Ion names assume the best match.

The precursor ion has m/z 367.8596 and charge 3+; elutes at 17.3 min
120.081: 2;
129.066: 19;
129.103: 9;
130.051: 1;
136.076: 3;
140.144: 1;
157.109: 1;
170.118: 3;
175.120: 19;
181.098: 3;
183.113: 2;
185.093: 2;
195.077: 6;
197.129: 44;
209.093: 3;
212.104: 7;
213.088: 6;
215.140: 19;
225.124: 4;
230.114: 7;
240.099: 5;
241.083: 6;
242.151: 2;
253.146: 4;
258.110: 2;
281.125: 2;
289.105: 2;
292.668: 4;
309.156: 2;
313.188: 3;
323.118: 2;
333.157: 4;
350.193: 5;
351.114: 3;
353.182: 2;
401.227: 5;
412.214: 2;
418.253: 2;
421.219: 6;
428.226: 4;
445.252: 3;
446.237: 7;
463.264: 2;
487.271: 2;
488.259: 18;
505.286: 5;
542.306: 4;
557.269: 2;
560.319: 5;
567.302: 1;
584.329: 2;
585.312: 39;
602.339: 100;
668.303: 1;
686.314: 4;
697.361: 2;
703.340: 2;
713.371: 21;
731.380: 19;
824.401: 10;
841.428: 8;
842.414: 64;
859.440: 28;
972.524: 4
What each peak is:
y1-H2O+: 157.109
y1+: 175.120
int(PS): 185.093
a2+: 215.140
b2-H2O+: 225.124
int(QE-CO): 230.114
int(QE-H2O): 240.099
int(IQ): 242.151
y4++: 253.146
int(QE): 258.110
y5-H2O++: 292.668
b3-H2O+: 353.182
y3-NH3+: 401.227
y3+: 418.253
y7-H2O++: 421.219
int(PSSR): 428.226
y4-H2O+: 487.271
y4-NH3+: 488.259
y4+: 505.286
y5-H2O+: 584.329
y5-NH3+: 585.312
y5+: 602.339
y6-H2O+: 713.371
y6+: 731.380
y7-H2O+: 841.428
y7-NH3+: 842.414
y7+: 859.440
y8+: 972.524
Top candidate: EIQEPSSRR (prob. 99%)
PTMs: none; Error: -0.4 ppm; Explained intensity: 69%; Backbone bonds with an ion: 7 of 8; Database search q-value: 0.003; From protein: Integrin alpha-6 (ITGA6, P23229); Residues: 626-634; Species: Homo sapiens; Neutral mass: 1100.557 Da

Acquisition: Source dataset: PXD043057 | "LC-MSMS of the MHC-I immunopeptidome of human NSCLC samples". The sample analysed here came from Homo sapiens. Sample conditions: material: lung tumor tissue; clinical group: non-small cell lung carcinoma; extract: MHC class I immunoprecipitation (W6/32), eluted peptides. No digest: the peptides were measured without adding a protease. Tandem mass spectra were obtained on orbitrap.